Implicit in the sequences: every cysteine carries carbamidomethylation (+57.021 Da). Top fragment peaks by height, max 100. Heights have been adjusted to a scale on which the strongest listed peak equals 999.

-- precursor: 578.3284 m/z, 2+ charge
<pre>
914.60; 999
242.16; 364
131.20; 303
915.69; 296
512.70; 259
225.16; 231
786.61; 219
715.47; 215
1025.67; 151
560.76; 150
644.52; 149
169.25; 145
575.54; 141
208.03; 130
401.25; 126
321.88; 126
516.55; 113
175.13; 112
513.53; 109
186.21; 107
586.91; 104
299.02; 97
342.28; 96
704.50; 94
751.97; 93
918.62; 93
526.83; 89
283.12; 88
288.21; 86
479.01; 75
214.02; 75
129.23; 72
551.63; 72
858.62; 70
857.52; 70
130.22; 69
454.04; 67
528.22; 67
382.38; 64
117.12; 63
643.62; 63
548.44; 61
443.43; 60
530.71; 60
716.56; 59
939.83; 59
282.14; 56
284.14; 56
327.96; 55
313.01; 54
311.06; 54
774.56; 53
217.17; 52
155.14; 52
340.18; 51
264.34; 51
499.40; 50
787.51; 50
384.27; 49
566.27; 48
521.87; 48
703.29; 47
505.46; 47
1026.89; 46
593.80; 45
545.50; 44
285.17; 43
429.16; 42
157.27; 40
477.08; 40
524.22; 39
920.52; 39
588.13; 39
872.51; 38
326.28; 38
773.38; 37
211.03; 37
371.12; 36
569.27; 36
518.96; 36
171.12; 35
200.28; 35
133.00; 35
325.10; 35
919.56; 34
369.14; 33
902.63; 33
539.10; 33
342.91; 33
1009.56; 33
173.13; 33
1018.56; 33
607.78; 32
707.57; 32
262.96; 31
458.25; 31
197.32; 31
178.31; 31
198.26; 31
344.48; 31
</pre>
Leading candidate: LQGAAAQDLLR (confidence 99%)
Chemical formula: C49H86N16O16 | Error: +1.3 ppm | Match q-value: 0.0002
What each peak is: 914.60 -> y9, 242.16 -> b2, 915.69 -> y9 iso1, 225.16 -> b2-NH3, 786.61 -> y7, 715.47 -> y6, 1025.67 -> y10-NH3, 644.52 -> y5, 401.25 -> y3, 516.55 -> y4, 175.13 -> y1, 299.02 -> b3, 342.28 -> a4, 288.21 -> y2, 857.52 -> y8, 716.56 -> y6 iso1, 282.14 -> b3-NH3, 499.40 -> y4-NH3, 787.51 -> y7 iso1

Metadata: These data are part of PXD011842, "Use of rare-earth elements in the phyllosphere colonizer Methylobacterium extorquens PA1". The sample was taken from Methylorubrum extorquens PA1. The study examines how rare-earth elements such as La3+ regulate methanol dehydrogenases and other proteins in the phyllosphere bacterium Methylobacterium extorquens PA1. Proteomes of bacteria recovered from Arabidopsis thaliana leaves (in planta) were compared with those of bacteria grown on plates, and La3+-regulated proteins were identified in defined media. Conditions of this sample: strain: PA1; material: bacterial cells. The peptides result from digestion with trypsin. Instrument = Orbitrap Fusion; fragmentation = HCD. Fragment tolerance: 0.5 m/z.